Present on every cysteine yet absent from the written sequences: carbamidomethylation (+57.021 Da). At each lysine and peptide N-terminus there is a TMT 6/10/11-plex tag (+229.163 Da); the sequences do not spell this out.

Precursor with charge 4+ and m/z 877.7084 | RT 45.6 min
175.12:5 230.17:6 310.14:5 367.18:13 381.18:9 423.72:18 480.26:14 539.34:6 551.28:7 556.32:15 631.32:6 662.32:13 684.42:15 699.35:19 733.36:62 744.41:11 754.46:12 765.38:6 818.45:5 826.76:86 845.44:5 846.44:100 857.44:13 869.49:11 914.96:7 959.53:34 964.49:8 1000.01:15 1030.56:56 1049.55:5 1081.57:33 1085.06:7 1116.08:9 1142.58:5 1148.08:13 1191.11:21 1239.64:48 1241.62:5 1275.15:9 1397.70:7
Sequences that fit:
#1 SSEEALIAPPDAVAVDCKDPDDVVPVGQR, near certain, 99%
Chemical formula: C145[13C]8H249N37[15N]2O52S; Share of listed intensity explained: 80%; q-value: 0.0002; Residues the ladder does not order: S1-E4, C17-D19, P20-D21, P25-Q28
Fragment assignments: 175.12: y1, 230.17: whole tag, 310.14: internal PPD, 381.18: internal APPD, 551.28: internal PPDAVA, 556.32: y5, 662.32: b4, 733.36: b5, 754.46: y7, 818.45: a6, 826.76: y21(3+), 846.44: b6, 857.44: y13(2+), 869.49: y8, 914.96: y14(2+), 959.53: b7, 964.49: y15(2+), 1000.01: y16(2+), 1030.56: b8, 1049.55: y17(2+), 1081.57: y10, 1085.06: y18(2+), 1142.58: y19(2+), 1191.11: y20(2+), 1239.64: y21(2+), 1275.15: y22(2+)

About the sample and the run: In terms of species, the sample is from Rattus norvegicus. The sample: material: adenohypophysis; multiplexed conditions: negative control and GnRH (gonadorelin) treated. Proteins were digested with trypsin. The spectra come from Q Exactive HF, and fragmentation was by HCD.